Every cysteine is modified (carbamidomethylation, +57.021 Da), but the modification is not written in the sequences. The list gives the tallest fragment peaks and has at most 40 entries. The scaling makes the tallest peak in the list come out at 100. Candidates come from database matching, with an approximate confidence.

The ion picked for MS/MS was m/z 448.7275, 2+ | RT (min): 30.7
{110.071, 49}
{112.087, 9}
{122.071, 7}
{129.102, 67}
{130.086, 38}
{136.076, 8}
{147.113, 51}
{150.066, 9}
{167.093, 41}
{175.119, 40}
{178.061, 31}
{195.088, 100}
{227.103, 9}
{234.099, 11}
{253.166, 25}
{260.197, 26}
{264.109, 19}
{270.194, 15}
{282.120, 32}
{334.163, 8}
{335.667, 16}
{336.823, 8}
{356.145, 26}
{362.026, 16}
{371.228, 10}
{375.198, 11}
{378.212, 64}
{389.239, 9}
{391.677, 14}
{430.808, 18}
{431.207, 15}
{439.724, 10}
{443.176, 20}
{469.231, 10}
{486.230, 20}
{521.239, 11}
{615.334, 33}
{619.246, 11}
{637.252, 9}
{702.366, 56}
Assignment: GHSPEELK - very high
Precursor mass error: +0.6 ppm
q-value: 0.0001
Source protein: NAD(+)--rifampin ADP-ribosyltransferase (arr, A0A857DIK3)
Location: 118-125
Protein's organism: Dehalobacter restrictus
Residues whose order the peaks leave open: G1-H2, P4-E5
Peak identities:
mz,ion
147.113,y1
260.197,y2
389.239,y3
615.334,y5
702.366,y6
195.088,b2
282.120,b3
637.252,b6
129.102,y1-H2O
130.086,y1-NH3
371.228,y3-H2O
264.109,b3-H2O
619.246,b6-H2O
167.093,a2
439.724,prec-H2O^2+
227.103,int(PE)
356.145,int(PEE)
443.176,int(SPEE)
469.231,int(PEEL)
110.071,immonium H

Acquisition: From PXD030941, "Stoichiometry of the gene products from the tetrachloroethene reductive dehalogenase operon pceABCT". Sample origin: Dehalobacter restrictus. Cell-free extracts and soluble and membrane fractions from cultures grown on H2 with tetrachloroethene were analysed by discovery shotgun proteomics. These runs guided peptide selection for a targeted, heavy-peptide quantification. Enzymatic digestion was performed using trypsin. The peptide ions were fragmented by HCD; the mass spectrometer was Orbitrap Exploris 480.